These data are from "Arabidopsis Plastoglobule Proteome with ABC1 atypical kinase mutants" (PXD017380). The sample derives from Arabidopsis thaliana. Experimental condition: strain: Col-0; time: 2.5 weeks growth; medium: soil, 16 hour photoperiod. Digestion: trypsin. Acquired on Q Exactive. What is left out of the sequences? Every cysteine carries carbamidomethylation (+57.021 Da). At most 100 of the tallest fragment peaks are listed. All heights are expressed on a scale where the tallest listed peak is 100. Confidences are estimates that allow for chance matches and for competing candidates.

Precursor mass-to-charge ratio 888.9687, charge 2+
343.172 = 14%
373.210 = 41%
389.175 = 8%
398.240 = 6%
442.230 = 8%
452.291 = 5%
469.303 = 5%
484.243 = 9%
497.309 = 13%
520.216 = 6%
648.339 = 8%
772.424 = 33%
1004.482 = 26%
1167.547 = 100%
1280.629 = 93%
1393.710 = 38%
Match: GVVQLIYNNQFQPEK (prob. 90%)
Mods: none | Formula: C81H125N21O24 | Theoretical neutral mass: 1775.9206 Da | Error: +1.2 ppm | Intensity explained: 81% | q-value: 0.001 | Termini: one end was not made by the enzyme | Order not fixed by the main ion series: G1-Q4, N8-Q10, F11-Q12, P13-K15
Peak annotations: y(3) (373.210) | y(5) (648.339) | y(8) (1004.482) | y(9) (1167.547) | y(10) (1280.629) | y(11) (1393.710) | b(5) (497.309) | y(4)-17 (484.243) | internal YNNQ (520.216)